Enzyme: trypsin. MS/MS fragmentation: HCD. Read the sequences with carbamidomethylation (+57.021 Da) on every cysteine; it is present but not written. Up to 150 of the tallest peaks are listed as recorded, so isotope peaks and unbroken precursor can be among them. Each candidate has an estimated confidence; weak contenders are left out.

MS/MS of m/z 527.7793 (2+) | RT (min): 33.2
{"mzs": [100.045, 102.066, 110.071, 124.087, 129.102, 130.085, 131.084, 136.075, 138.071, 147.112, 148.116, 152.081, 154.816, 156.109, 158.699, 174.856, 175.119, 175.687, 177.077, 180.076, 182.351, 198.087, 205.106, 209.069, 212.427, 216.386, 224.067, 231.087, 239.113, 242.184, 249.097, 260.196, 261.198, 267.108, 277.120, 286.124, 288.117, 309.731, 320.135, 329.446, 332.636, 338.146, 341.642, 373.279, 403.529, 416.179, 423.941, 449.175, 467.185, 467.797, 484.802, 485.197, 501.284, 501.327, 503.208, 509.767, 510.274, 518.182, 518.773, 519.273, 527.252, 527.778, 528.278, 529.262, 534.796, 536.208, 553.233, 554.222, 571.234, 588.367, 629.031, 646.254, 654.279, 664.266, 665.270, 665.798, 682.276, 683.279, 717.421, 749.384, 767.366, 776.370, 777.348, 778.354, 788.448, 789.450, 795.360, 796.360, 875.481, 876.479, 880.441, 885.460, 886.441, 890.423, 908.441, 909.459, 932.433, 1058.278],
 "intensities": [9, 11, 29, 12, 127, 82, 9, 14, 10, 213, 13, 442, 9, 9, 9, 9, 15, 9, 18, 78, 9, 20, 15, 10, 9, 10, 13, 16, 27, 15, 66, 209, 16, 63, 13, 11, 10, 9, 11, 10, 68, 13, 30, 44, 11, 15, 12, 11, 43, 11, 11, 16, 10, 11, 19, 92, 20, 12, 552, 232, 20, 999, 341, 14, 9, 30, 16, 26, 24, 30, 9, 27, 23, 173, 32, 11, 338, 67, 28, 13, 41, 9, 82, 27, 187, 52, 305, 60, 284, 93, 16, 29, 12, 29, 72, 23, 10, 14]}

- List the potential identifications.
  [Acetyl]-HSAESQILK
Conf.: 99%

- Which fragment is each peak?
  147.112 is y1, 260.196 is y2, 373.279 is y3, 588.367 is y5, 788.448 is y7, 875.481 is y8, 180.076 is b1, 267.108 is b2, 338.146 is b3, 467.185 is b4, 554.222 is b5, 682.276 is b6, 341.642 is b6 2+, 795.360 is b7, 908.441 is b8, 129.102 is y1-H2O, 130.085 is y1-NH3, 242.184 is y2-H2O, 249.097 is b2-H2O, 320.135 is b3-H2O, 449.175 is b4-H2O, 536.208 is b5-H2O, 664.266 is b6-H2O, 332.636 is b6-H2O 2+, 777.348 is b7-H2O, 152.081 is a1, 239.113 is a2, 654.279 is a6, 767.366 is a7, 518.773 is p-H2O 2+, 527.778 is p 2+, 288.117 is int. SAE, 416.179 is int. AESQ, 110.071 is imm(H), 148.116 is y1 isotope, 261.198 is y2 isotope, 519.273 is p-H2O 2+ isotope, 528.278 is p 2+ isotope, 665.270 is b6-H2O isotope, 683.279 is b6 isotope, 778.354 is b7-H2O isotope, 789.450 is y7 isotope, 796.360 is b7 isotope, 876.479 is y8 isotope